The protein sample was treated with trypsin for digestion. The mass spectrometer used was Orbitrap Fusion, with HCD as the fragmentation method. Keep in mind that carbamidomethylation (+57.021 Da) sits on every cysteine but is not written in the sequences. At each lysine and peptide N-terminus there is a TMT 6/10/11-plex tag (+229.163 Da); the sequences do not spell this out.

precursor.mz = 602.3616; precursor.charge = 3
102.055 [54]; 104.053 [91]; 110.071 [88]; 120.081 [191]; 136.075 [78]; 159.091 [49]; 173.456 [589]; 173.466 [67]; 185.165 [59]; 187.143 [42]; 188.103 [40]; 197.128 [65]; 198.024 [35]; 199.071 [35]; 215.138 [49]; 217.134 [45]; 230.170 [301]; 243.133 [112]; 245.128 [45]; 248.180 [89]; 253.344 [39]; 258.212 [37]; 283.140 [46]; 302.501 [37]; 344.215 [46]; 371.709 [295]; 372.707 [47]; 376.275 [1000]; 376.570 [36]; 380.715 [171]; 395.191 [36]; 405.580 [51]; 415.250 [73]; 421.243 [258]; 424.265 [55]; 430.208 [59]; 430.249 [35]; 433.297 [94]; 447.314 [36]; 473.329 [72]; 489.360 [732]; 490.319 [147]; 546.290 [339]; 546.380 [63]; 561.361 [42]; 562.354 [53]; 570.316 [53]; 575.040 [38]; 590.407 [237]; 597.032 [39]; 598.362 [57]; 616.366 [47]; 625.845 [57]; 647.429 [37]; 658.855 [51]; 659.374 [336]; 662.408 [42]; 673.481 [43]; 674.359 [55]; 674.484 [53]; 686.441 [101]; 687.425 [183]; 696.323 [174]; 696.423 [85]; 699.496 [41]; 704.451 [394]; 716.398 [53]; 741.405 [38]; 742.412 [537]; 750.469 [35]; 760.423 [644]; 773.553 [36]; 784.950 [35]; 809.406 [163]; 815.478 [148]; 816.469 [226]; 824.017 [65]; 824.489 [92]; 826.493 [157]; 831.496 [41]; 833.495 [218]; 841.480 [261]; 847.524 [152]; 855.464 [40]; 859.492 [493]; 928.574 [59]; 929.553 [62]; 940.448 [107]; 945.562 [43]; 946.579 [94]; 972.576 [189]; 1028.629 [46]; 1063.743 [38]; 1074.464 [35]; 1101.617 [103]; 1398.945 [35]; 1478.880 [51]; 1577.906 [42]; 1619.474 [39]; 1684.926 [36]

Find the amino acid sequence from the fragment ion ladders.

From precursor m/z 602.3616 and charge 3+, the neutral mass comes to 1804.063 Da.

y fragments, read from the C-terminus, starting with one water and one proton (19.018):
y1 376.275: +357.257 = K(+229.16)
y2 489.360: +113.085 = L/I
y3 590.407: +101.047 = T
y4 704.451: +114.044 = N
y5 833.495: +129.044 = E
y6 946.579: +113.084 = L/I
Subtract the last y ion from the whole peptide (MH+): 858.49 = a stretch that the mass alone does not identify

From the N-terminus, the b series, with one proton (1.007) as its origin:
b1 344.215: +343.208 = N with the terminal +229.16
b2 415.250: +71.035 = A
b3 546.290: +131.040 = M
b4 659.374: +113.084 = L/I
b5 760.423: +101.049 = T
b6 859.492: +99.069 = V
b7 972.576: +113.084 = L/I
b8 1101.617: +129.041 = E

Matched to NAMITVLENTIK, 1804.053 Da calc. Caveat: nothing in these steps tells L from I.

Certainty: probable
Fragment ions:
Imm-E	102.055
Imm-M	104.053
int(IT-CO)	187.143
int(IT-H2O)	197.128
int(IT)	215.138
tag ion	230.170
int(LE)	243.133
b1	344.215
y1	376.275
b2	415.250
y2	489.360
b3	546.290
y3	590.407
b4	659.374
y4-H2O	686.441
y4-NH3	687.425
y4	704.451
b5-H2O	742.412
b5	760.423
y5-H2O	815.478
y5-NH3	816.469
a6	831.496
y5	833.495
b6-H2O	841.480
b6	859.492
y6-H2O	928.574
y6-NH3	929.553
y6	946.579
b7	972.576
b8	1101.617